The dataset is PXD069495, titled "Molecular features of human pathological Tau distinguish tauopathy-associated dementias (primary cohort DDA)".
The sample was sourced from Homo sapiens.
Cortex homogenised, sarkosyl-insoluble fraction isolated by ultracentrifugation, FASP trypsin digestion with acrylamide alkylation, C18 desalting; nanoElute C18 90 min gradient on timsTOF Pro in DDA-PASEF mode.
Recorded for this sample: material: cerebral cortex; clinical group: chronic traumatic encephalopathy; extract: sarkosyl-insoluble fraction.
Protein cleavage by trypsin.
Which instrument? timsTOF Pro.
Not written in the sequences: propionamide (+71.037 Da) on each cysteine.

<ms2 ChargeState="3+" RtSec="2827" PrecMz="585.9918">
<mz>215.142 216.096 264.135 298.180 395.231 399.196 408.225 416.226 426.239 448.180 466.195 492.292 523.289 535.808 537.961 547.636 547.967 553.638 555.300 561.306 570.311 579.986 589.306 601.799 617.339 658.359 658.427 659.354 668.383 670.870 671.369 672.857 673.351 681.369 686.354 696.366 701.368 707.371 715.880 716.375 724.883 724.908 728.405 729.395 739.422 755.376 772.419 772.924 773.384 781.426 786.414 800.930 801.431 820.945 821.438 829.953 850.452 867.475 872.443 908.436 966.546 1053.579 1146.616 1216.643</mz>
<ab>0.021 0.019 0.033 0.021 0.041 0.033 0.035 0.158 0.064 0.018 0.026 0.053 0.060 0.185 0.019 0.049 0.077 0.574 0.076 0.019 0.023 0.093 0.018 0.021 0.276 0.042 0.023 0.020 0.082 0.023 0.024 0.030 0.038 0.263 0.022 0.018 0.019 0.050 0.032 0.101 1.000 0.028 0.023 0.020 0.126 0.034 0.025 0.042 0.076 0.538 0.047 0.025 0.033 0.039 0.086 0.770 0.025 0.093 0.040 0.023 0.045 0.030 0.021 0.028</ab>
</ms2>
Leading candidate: PPLSQYSVQALRPGSR
ID confidence: 0.99
PTMs: none
Theoretical neutral mass: 1754.9428 Da
Precursor error: +6.1 ppm
Intensity explained: 86%
Bond coverage: 8 of 15
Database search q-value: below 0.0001
Protein: Tenascin-R (TNR, Q92752)
Location: 554-569
Organism: Homo sapiens
Neutral mass: 1754.954 Da
What each peak is:
216.10,int. SQ
395.23,b4
399.20,y4-NH3
416.23,y4
466.20,int. SQYS
492.29,y9 2+
523.29,b5
535.81,y10 2+
553.64,y15 3+
555.30,y5-NH3
579.99,precursor-H2O 3+
617.34,y11 2+
658.36,a6
668.38,y6-NH3
670.87,b12 2+
671.37,b12 2+ isotope
672.86,y12-NH3 2+
681.37,y12 2+
686.35,b6
715.88,y13-H2O 2+
716.38,y13-NH3 2+
724.88,y13 2+
739.42,y7-NH3
755.38,b7-H2O
772.42,y14-H2O 2+
772.92,y14-H2O 2+ isotope
773.38,b7
781.43,y14 2+
820.95,y15-H2O 2+
821.44,y15-NH3 2+
829.95,y15 2+
867.48,y8-NH3
966.55,y9-NH3
1053.58,y10-NH3
1216.64,y11-NH3